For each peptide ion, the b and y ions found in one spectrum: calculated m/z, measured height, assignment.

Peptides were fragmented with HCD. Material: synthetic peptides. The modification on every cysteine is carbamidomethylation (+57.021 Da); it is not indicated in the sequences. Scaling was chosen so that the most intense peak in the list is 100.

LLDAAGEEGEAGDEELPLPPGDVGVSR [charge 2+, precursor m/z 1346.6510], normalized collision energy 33
175.1190 5 y1
342.2024 8 b3
418.2408 5 y4
517.3093 38 y5
786.4105 13 y8
883.4632 100 y9
1093.6000 66 y11
1206.6841 12 y12
1464.7693 6 y14
1636.8177 10 y16

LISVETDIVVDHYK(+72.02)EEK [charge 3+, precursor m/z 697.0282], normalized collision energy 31
147.1128 26 y1
203.1026 4 y3(2+)
227.1754 92 b2
276.1554 36 y2
314.2074 20 b3
405.1980 10 y3
413.2758 3 b4
453.2218 7 y6(2+)
510.7353 1 y7(2+)
560.2695 1 y8(2+)
605.3141 29 y4
609.8037 8 y9(2+)
643.3661 1 b6
666.3457 2 y10(2+)
723.8592 19 y11(2+)
758.3931 3 b7
768.3774 16 y5
774.3831 42 y12(2+)
838.9043 46 y13(2+)
871.4771 5 b8
888.4385 18 y14(2+)
905.4363 28 y6
931.9545 100 y15(2+)
988.4966 8 y16(2+)
1020.4633 32 y7
1119.5317 68 y8
1218.6001 40 y9
1331.6842 8 y10
1446.7111 14 y11
1547.7588 10 y12
1676.8014 2 y13

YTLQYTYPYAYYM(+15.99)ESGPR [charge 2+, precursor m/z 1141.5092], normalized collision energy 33
175.1190 14 y1
265.1183 100 b2
272.1717 10 y2
329.1932 21 y3
378.2024 10 b3
416.2252 57 y4
506.2609 33 b4
545.2678 15 y5
669.3243 11 b5
855.3665 16 y7
1018.4299 16 y8
1089.4669 15 y9
1252.5303 7 y10
1349.5830 85 y11
1512.6464 17 y12
1613.6941 16 y13

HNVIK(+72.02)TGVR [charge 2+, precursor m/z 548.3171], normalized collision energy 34
175.1190 12 y1
252.1091 56 b2
331.2088 3 y3
351.1775 15 b3
373.2320 1 y6(2+)
411.7271 1 b7(2+)
432.2565 9 y4
464.2616 5 b4
632.3726 22 y5
664.3777 2 b5
745.4567 43 y6
822.4468 2 b7
844.5251 62 y7
921.5153 1 b8
958.5680 100 y8

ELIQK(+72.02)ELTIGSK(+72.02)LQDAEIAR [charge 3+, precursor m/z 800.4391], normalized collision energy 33
175.1190 31 y1
243.1339 20 b2
246.1561 21 y2
356.2180 5 b3
359.2401 22 y3
484.2766 6 b4
488.2827 17 y4
558.3064 5 y9(2+)
559.3198 39 y5
674.3468 69 y6
684.3926 13 b5
802.4053 100 y7
813.4352 23 b6
915.4894 90 y8
926.5193 11 b7
1027.5670 14 b8
1115.6055 16 y9
1140.6511 5 b9
1202.6376 16 y10
1259.6591 52 y11
1372.7430 7 y12
1473.7908 6 y13

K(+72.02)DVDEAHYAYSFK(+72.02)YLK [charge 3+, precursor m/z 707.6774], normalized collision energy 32
147.1128 73 y1
208.1130 1 b3(2+)
260.1969 38 y2
316.1503 100 b2
415.2187 31 b3
423.2602 30 y3
434.1958 52 b7(2+)
515.7274 12 b8(2+)
530.2457 10 b4
551.2460 30 b9(2+)
623.3763 14 y4
659.2883 9 b5
696.3533 27 y10(2+)
730.3254 8 b6
731.8719 15 y11(2+)
749.8279 7 b12(2+)
770.4447 11 y5
796.3932 15 y12(2+)
849.8859 7 b13(2+)
853.9067 37 y13(2+)
857.4767 39 y6
903.4409 54 y14(2+)
960.9543 62 y15(2+)
1020.5400 47 y7
1030.4476 3 b8
1091.5771 64 y8
1101.4847 17 b9
1254.6405 55 y9
1264.5481 1 b10
1351.5801 1 b11
1391.6995 5 y10
1462.7366 1 y11
1498.6486 5 b12
1591.7792 1 y12

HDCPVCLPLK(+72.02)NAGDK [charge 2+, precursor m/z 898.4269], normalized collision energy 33
147.1128 55 y1
253.0931 77 b2
319.1612 25 y3
390.1983 31 y4
504.2412 29 y5
704.3574 25 y6
914.4942 100 y8
1027.5782 16 y9
1658.7876 15 y14

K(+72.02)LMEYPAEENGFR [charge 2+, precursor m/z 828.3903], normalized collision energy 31
175.1190 33 y1
314.2074 82 b2
322.1874 5 y2
379.2088 12 y3
445.2479 55 b3
460.2170 7 y8(2+)
493.2518 14 y4
541.7487 5 y9(2+)
574.2905 17 b4
622.2944 12 y5
728.3323 5 y12(2+)
737.3538 2 b5
741.3345 10 b12(2+)
751.3369 11 y6
822.3741 5 y7
919.4268 100 y8
1082.4901 32 y9
1211.5327 16 y10
1342.5732 24 y11
1455.6573 1 y12

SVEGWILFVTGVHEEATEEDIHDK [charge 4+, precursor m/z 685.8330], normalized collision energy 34
147.1128 17 y1
187.1077 100 b2
256.6450 4 y4(2+)
262.1397 28 y2
316.1503 15 b3
373.1718 4 b4
399.1987 67 y3
512.2827 51 y4
559.2511 11 b5
627.3097 24 y5
658.2861 10 y11(2+)
672.3351 15 b6
726.8155 68 y12(2+)
756.3522 21 y6
776.3497 8 y13(2+)
804.8605 41 y14(2+)
855.3843 80 y15(2+)
885.3948 22 y7
904.9185 71 y16(2+)
978.4527 96 y17(2+)
986.4425 25 y8
1034.9948 73 y18(2+)
1057.4796 26 y9
1091.5367 19 y19(2+)
1186.5222 32 y10
1315.5648 49 y11
1452.6238 49 y12
1551.6921 4 y13
1608.7136 11 y14
1709.7614 9 y15

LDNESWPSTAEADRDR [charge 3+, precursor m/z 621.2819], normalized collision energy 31
175.1190 68 y1
223.6271 1 y3(2+)
229.1183 36 b2
290.1459 8 y2
343.1612 15 b3
446.2470 16 y3
467.2229 3 y8(2+)
472.2038 5 b4
510.7389 3 y9(2+)
559.2653 100 y10(2+)
632.3110 6 y5
652.3049 31 y11(2+)
695.8209 43 y12(2+)
745.3151 2 b6
760.3422 20 y13(2+)
761.3536 9 y6
817.3637 65 y14(2+)
842.3679 3 b7
844.3633 2 b15(2+)
874.8771 29 y15(2+)
1101.4847 1 b10
1117.5232 1 y10

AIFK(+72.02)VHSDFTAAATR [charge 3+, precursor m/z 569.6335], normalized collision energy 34
175.1190 54 y1
185.1284 36 b2
276.1666 4 y2
347.2037 21 y3
418.2408 35 y4
489.2780 37 y5
538.7596 47 y10(2+)
588.2938 17 y11(2+)
590.3256 26 y6
688.3519 32 y12(2+)
737.3940 27 y7
761.8860 80 y13(2+)
852.4210 30 y8
939.4531 100 y9
1076.5120 66 y10
1175.5803 36 y11

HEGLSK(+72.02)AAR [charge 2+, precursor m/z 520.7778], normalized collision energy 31
175.1190 14 y1
246.1561 2 y2
267.1088 66 b2
302.6743 1 y5(2+)
317.1932 3 y3
324.1302 6 b3
359.2163 1 y6(2+)
362.6848 1 b6(2+)
387.7271 1 y7(2+)
398.2034 1 b7(2+)
433.7220 1 b8(2+)
437.2143 5 b4
517.3093 4 y4
524.2463 1 b5
604.3413 15 y5
717.4254 7 y6
724.3624 1 b6
774.4468 100 y7
795.3995 3 b7
866.4366 2 b8
903.4894 69 y8

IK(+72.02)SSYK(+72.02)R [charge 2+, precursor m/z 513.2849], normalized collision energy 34
175.1190 10 y1
313.1689 1 y4(2+)
314.2074 8 b2
375.2350 2 y2
401.2395 2 b3
456.7429 5 y6(2+)
538.2984 4 y3
625.3304 13 y4
712.3624 100 y5
912.4785 34 y6